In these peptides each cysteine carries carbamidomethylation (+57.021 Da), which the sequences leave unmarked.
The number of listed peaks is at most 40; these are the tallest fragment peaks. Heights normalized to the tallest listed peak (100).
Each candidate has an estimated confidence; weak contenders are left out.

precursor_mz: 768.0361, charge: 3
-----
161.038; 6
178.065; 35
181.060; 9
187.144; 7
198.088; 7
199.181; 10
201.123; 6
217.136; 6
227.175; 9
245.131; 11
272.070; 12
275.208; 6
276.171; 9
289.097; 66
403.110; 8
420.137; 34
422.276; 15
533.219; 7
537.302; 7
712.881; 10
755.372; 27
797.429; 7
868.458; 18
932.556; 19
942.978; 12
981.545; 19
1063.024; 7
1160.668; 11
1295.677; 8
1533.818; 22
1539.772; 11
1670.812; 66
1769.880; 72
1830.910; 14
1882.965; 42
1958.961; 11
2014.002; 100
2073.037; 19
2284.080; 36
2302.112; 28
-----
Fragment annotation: int. LL-CO at 199.181; int. LS at 201.123; int. ML-CO at 217.136; int. LL at 227.175; int. ML at 245.131; b_2-NH3 at 272.070; y_2 at 275.208; int. FK at 276.171; b_2 at 289.097; b_3-NH3 at 403.110; b_3 at 420.137; y_3 at 422.276; b_4 at 533.219; y_4 at 537.302; y_12^2 at 712.881; y_6 at 755.372; y_7 at 868.458; y_8 at 981.545; y_18-NH3^2 at 1063.024; y_13 at 1539.772; y_14 at 1670.812; y_15 at 1769.880; y_16 at 1882.965; y_17 at 2014.002
Peptide call: CQMLVMDEADKLLSMDFKK
Match probability: 0.99
Elemental formula: C98H164N24O31S4
Monoisotopic mass: 2301.0877 Da
Precursor mass error: -0.5 ppm
Backbone bonds with an ion: 12 of 18
Protein match: RNA helicase (NEMVEDRAFT_v1g167719, A7S8H2)
Location: 190-208
Species: Nematostella vectensis
Measured neutral mass: 2301.086 Da

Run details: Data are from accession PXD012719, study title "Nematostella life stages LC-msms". The sample was taken from Nematostella vectensis. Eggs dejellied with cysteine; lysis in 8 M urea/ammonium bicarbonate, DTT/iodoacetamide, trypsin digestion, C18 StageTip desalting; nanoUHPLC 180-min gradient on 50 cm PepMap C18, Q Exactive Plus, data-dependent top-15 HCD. Proteolysis was carried out with trypsin. Fragments with a clear isotope pattern were recalculated as singly charged ions.